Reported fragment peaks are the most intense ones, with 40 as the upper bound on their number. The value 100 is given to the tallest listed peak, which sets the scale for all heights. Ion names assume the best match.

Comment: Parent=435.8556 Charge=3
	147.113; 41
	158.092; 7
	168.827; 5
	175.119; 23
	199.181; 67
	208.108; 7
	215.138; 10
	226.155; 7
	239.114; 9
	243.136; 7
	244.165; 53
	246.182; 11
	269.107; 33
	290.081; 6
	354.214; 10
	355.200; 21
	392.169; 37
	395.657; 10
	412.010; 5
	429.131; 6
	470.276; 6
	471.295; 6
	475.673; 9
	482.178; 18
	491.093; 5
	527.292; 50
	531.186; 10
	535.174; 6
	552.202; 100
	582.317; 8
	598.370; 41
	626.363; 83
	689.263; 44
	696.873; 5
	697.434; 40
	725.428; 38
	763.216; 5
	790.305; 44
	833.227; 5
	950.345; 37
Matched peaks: y1 +R 175.119, y3 +GC[Carbamidomethyl] 392.169, y4 +C[Carbamidomethyl] 552.202, y5 +H 689.263, y6 +T 790.305, y6^2 395.657, y7 +C[Carbamidomethyl] 950.345, y7^2 475.673, y1-NH3 158.092, y4-NH3 535.174, y8-H2O^2 531.186, a2 199.181, int IE-CO 215.138, int TH 239.114, int IE 243.136, int EC[Carbamidomethyl] 290.081
What it could be:
1. IIEC[Carbamidomethyl]THC[Carbamidomethyl]GC[Carbamidomethyl]R [very strong]
Molecular formula: C50H84N18O17S3 | Theoretical neutral mass: 1304.5424 Da | Error: +2.0 ppm | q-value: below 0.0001 | Taxon: Homo sapiens | Measured neutral mass: 1304.545 Da | Order not shown by the fragments: I1-E3, G8-C9

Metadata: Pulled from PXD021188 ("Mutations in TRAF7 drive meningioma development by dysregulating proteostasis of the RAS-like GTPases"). Species of origin: Homo sapiens. The study asks how loss of the E3 ubiquitin ligase TRAF7, mutated in meningioma, rewires the proteome of primary meningeal cells. These shotgun proteome runs likely compare TRAF7 knockdown (shTRAF7) with GFP control knockdown (shGFP), in triplicate. Sample details: material: primary meningeal cells; extract: tryptic digest, total proteome. Digestion was done with trypsin. The mass spectrometer used for acquisition was Q Exactive HF.